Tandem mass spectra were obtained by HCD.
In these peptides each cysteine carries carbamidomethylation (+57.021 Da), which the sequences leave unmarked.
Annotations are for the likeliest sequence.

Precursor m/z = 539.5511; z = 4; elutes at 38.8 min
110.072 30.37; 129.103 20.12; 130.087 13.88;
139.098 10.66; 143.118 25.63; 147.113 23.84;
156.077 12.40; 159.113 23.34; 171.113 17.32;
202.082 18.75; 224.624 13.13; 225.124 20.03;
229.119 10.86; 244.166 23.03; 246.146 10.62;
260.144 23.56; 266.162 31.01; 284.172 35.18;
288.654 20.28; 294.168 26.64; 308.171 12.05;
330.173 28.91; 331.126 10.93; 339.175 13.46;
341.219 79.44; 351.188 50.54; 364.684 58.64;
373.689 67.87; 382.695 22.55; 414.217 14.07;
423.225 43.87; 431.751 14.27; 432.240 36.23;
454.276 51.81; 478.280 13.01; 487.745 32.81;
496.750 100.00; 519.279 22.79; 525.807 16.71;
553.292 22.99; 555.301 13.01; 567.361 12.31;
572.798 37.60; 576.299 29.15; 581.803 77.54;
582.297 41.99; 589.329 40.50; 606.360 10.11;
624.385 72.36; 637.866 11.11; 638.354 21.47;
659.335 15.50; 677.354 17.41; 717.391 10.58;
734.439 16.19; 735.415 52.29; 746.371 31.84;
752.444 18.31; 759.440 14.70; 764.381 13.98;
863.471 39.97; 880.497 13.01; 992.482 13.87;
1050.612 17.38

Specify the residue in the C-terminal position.
Lysine, symbol K.

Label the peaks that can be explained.
ion	m/z
y1 +K	147.113
y2 +H	284.172
y4 +GL	454.276
y5 +I	567.361
y6 +G	624.385
y7 +Q	752.444
y8 +Q	880.497
y10 +GL	1050.612
y10^2+	525.807
b2 +RH	294.168
b3 +G	351.188
b4^2+ +P	224.624
b5 +A	519.279
b5^2+	260.144
b6 +G	576.299
b6^2+	288.654
b7 +T	677.354
b7^2+	339.175
b8 +S	764.381
b8^2+	382.695
b10 +VE	992.482
b10^2+	496.750
b11^2+ +L	553.292
b12^2+ +G	581.803
y1-H2O	129.103
y1-NH3	130.087
y2-H2O	266.162
y7-NH3	735.415
y8-NH3	863.471
y8-NH3^2+	432.240
y12-H2O^2+	637.866
b7-H2O	659.335
b7-H2O^2+	330.173
b8-H2O	746.371
b8-H2O^2+	373.689
b9-H2O^2+	423.225
b10-H2O^2+	487.745
b12-H2O^2+	572.798
internal LG-CO	143.118
internal LG	171.113
internal VE	229.119
internal GLH	308.171
internal GIGL	341.219
Imm-H	110.072

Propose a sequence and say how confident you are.
RHGPAGTSVELGLQQGIGLHK (prob. 0.99)

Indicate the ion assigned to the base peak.
m/z: 496.750 | Ion: b10^2+ | Description: the first 10 residues (RHGPAGTSVE), charge 2+

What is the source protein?
Ataxin-1 (ATXN1, P54253), residues 59 to 79.